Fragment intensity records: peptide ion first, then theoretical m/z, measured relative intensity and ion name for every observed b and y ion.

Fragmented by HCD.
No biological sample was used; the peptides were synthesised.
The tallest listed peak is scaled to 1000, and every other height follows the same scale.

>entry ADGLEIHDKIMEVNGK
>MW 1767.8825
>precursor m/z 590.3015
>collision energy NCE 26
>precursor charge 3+
147.113 | 87 (y1)
187.071 | 261 (b2)
204.134 | 87 (y2)
244.093 | 217 (b3)
546.288 | 87 (y5)
585.800 | 304 (y10++)
642.342 | 174 (y11++)
677.329 | 261 (y6)
706.864 | 522 (y12++)
763.406 | 174 (y13++)
790.413 | 87 (y7)
791.917 | 1000 (y14++)
849.430 | 435 (y15++)
1033.535 | 87 (y9)
$$$$

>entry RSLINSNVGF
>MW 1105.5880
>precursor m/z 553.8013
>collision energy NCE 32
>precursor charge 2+
166.086 | 890 (y1)
223.108 | 490 (y2)
292.679 | 40 (b5++)
336.195 | 60 (b6++)
357.224 | 130 (b3)
442.751 | 210 (b8++)
470.309 | 330 (b4)
584.352 | 280 (b5)
671.383 | 180 (b6)
785.426 | 1000 (b7)
884.495 | 400 (b8)
941.516 | 320 (b9)
$$$$

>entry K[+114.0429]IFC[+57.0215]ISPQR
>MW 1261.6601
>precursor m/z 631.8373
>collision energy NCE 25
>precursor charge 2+
175.119 | 40 (y1)
303.178 | 10 (y2)
356.229 | 220 (b2)
400.230 | 160 (y3)
454.226 | 20 (y7++)
487.262 | 290 (y4)
503.298 | 110 (b3)
600.346 | 110 (y5)
663.328 | 40 (b4)
760.377 | 260 (y6)
776.412 | 130 (b5)
863.444 | 80 (b6)
907.445 | 1000 (y7)
1020.530 | 90 (y8)
1088.556 | 20 (b8)
$$$$

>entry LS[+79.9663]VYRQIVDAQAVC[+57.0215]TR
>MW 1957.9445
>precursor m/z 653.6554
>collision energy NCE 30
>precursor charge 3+
175.119 | 30 (y1)
268.136 | 40 (y4++)
276.167 | 40 (y2)
281.090 | 50 (b2)
367.684 | 60 (y6++)
403.203 | 40 (y7++)
414.194 | 110 (b6++)
436.197 | 310 (y3)
470.736 | 70 (b7++)
535.266 | 570 (y4)
577.784 | 140 (b9++)
606.303 | 1000 (y5)
613.302 | 40 (b10++)
708.872 | 80 (y12++)
734.361 | 490 (y6)
790.404 | 120 (y13++)
805.398 | 280 (y7)
827.381 | 120 (b6)
839.938 | 150 (y14++)
920.425 | 630 (y8)
940.465 | 130 (b7)
1019.494 | 170 (y9)
1039.534 | 50 (b8)
1225.598 | 60 (b10)
$$$$

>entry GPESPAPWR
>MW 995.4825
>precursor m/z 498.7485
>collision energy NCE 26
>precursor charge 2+
155.081 | 240 (b2)
175.119 | 30 (y1)
284.124 | 200 (b3)
313.674 | 50 (y5++)
357.190 | 20 (y6++)
371.156 | 210 (b4)
458.251 | 140 (y3)
470.238 | 80 (y8++)
529.288 | 60 (y4)
539.246 | 30 (b6)
626.341 | 1000 (y5)
713.373 | 430 (y6)
842.416 | 200 (y7)
$$$$

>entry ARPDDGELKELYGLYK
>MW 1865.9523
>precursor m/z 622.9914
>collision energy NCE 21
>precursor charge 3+
147.113 | 210 (y1)
228.146 | 100 (b2)
310.176 | 190 (y2)
322.176 | 20 (y5++)
371.162 | 30 (b7++)
427.704 | 50 (b8++)
440.225 | 130 (b4)
443.239 | 20 (y7++)
480.282 | 110 (y4)
491.751 | 90 (b9++)
507.287 | 230 (y8++)
555.252 | 430 (b5)
556.273 | 350 (b10++)
563.829 | 1000 (y9++)
612.274 | 20 (b6)
612.815 | 170 (b11++)
643.345 | 150 (y5)
656.861 | 740 (y11++)
694.346 | 70 (b12++)
714.374 | 180 (y12++)
722.857 | 60 (b13++)
741.316 | 540 (b7)
756.429 | 130 (y6)
779.399 | 220 (b14++)
820.414 | 130 (y14++)
854.400 | 350 (b8)
860.931 | 170 (b15++)
885.472 | 310 (y7)
982.495 | 30 (b9)
1013.567 | 70 (y8)
$$$$

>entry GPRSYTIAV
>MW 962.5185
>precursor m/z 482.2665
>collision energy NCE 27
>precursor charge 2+
118.086 | 310 (y1)
189.123 | 670 (y2)
302.207 | 20 (y3)
331.666 | 40 (b6++)
388.208 | 80 (b7++)
423.727 | 70 (b8++)
561.278 | 40 (b5)
662.326 | 400 (b6)
775.410 | 1000 (b7)
846.447 | 480 (b8)
$$$$

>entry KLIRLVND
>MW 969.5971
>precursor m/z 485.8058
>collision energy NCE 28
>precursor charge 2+
134.045 | 158 (y1)
242.186 | 193 (b2)
248.088 | 719 (y2)
347.156 | 70 (y3)
355.270 | 70 (b3)
362.266 | 246 (b6++)
419.287 | 667 (b7++)
460.240 | 35 (y4)
511.371 | 88 (b4)
616.341 | 193 (y5)
624.456 | 70 (b5)
723.524 | 386 (b6)
729.425 | 983 (y6)
837.567 | 70 (b7)
842.509 | 1000 (y7)
$$$$

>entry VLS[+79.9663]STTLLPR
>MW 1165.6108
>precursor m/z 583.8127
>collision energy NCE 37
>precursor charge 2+
175.119 | 410 (y1)
213.160 | 400 (b2)
272.172 | 1000 (y2)
380.158 | 60 (b3)
385.256 | 630 (y3)
498.340 | 640 (y4)
599.388 | 820 (y5)
700.435 | 680 (y6)
787.467 | 770 (y7)
954.466 | 230 (y8)
$$$$